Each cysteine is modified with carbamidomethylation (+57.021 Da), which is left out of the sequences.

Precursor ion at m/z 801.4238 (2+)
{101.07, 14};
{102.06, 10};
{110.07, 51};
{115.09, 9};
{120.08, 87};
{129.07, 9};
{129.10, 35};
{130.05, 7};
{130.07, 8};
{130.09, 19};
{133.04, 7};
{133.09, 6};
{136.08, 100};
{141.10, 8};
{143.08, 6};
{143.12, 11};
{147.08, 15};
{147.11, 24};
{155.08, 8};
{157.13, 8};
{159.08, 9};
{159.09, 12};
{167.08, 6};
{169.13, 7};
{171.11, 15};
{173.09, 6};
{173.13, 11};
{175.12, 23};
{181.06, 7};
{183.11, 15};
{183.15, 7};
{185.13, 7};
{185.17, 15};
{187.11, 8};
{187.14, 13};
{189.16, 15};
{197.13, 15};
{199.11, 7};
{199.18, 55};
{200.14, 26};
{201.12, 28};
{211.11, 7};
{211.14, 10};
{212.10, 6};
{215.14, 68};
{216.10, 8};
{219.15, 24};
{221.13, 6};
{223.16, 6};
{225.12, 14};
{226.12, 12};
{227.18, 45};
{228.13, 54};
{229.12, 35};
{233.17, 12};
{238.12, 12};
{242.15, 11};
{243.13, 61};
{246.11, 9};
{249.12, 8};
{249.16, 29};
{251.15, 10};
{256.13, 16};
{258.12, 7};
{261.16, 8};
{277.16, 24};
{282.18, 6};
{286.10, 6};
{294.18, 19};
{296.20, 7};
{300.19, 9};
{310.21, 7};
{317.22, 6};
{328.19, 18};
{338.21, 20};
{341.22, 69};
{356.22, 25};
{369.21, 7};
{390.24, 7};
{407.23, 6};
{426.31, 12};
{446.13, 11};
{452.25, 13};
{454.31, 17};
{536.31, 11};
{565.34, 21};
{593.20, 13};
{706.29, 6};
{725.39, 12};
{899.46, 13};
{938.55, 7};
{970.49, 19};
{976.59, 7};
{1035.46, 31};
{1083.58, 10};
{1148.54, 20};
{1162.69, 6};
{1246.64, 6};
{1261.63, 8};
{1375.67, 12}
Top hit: EILYLAFTDLEFK
ID confidence: fairly high, 90%
Close rivals: nothing close
Mods: none
Calculated monoisotopic mass: 1600.8389 Da
Precursor mass error: -3.6 ppm
Matched intensity: 33%
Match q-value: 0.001
Protein match: Autophagy-related protein 2 homolog B (ATG2B, Q96BY7)
Residues whose order the peaks leave open: E1-I2, F7-D9, L10-E11
Fragment annotation: 147.11 is y1; 294.18 is y2; 536.31 is y4; 899.46 is y7; 970.49 is y8; 1083.58 is y9; 1246.64 is y10; 243.13 is b2; 356.22 is b3; 129.10 is y1-H2O; 130.09 is y1-NH3; 277.16 is y2-NH3; 225.12 is b2-H2O; 338.21 is b3-H2O; 102.06 is a1; 215.14 is a2; 390.24 is internal ILY; 120.08 is imm F; 136.08 is imm Y

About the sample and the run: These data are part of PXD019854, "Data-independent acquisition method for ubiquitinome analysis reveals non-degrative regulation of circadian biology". The analysed material came from Homo sapiens. Proteins were proteolysed with trypsin. Instrument used: Q Exactive. Fragmentation used: HCD.